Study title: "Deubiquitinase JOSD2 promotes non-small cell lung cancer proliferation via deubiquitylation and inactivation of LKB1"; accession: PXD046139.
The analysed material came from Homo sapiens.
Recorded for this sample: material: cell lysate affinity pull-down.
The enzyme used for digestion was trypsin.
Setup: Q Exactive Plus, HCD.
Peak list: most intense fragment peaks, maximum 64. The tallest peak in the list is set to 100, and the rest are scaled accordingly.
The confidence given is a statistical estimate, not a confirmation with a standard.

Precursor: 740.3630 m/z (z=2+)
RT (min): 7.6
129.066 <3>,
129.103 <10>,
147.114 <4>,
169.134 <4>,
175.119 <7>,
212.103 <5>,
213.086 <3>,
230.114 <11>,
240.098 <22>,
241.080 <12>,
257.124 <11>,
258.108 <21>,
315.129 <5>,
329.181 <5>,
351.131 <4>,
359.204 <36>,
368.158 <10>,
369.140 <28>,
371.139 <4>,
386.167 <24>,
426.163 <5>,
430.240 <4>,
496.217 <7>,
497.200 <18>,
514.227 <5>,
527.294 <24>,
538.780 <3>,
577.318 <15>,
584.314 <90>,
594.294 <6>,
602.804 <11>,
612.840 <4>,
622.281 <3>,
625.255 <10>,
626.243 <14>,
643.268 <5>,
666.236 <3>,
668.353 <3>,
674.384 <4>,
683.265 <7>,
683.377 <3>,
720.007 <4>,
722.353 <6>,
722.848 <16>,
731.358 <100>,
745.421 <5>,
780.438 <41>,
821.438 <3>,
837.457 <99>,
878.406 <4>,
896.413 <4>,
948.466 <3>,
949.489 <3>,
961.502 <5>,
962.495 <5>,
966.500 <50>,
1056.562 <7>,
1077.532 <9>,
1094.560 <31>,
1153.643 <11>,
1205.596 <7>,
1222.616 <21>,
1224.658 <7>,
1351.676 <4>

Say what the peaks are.
y1 175.119
y3 359.204
y4 430.240
y5 527.294
y6 584.314
y7 683.377
y8 780.438
y9 837.457
y10 966.500
y11 1094.560
y12 1222.616
b2 258.108
b3 386.167
b4 514.227
b5 643.268
b8 896.413
y11-NH3 1077.532
y11-H2O 2+ 538.780
y12-NH3 1205.596
y12-H2O 2+ 602.804
b2-H2O 240.098
b2-NH3 241.080
b3-H2O 368.158
b3-NH3 369.140
b4-H2O 496.217
b4-NH3 497.200
b5-H2O 625.255
b5-NH3 626.243
b6-NH3 683.265
b8-H2O 878.406
a2 230.114
p-H2O 2+ 731.358
internal-QQ 257.124
internal-QEG 315.129

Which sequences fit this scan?
1. QEQQEGPVGPAPSR	firm, 99%

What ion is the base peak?
The peak at m/z 731.358 is p-H2O 2+: the whole peptide after loss of water.

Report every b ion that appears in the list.
b2, b3, b4, b5 and b8.

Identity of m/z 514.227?
The annotation at m/z 514.227 is b4, which stands for the first 4 residues (QEQQ), charge 1+.